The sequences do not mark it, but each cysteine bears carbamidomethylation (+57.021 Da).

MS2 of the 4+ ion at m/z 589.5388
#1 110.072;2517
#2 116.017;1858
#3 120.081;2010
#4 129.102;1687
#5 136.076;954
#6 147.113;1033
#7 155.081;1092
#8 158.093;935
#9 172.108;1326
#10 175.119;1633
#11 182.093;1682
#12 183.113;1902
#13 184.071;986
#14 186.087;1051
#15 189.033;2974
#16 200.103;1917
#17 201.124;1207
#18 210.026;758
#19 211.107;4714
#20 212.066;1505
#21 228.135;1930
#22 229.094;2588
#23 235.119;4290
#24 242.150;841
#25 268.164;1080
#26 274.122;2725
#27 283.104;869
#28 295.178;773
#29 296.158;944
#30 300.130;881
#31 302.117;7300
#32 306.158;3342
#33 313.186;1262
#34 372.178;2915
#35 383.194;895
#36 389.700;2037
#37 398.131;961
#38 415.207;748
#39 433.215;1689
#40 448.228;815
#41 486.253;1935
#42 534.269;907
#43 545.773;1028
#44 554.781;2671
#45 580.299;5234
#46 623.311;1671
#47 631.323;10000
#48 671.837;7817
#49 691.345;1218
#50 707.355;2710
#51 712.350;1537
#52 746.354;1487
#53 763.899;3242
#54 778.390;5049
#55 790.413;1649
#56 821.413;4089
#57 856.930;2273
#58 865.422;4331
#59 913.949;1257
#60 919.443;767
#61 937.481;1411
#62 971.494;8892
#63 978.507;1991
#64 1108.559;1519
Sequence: (+27.99)-CLLNNADLAPHHPKDPVEMR
Probability: 90%
Alternatives: nothing close
Formula: C100H159N31O31S2 | Monoisotopic mass: 2354.1260 Da | Mass error: +0.1 ppm
Labelled peaks:
110.072: Imm-H
158.093: y1-NH3
175.119: y1
186.087: int. NA
189.033: b1
228.135: int. LN
229.094: int. NN
235.119: int. PH
274.122: a2
300.130: int. NNA
302.117: b2
306.158: y2
372.178: int. PHH
448.228: y11+++
486.253: y8++
534.269: y4
545.773: y9-H2O++
554.781: y9++
623.311: y10++
631.323: y5
671.837: y11++
707.355: y12++
712.350: int. PHHPKD
746.354: y6
763.899: y13++
821.413: y14++
856.930: y15++
913.949: y16++
971.494: y8
1108.559: y9

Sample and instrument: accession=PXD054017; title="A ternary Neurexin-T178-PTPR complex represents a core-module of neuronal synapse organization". The study covers Mus musculus and Rattus norvegicus. Digestion of the proteins employed trypsin.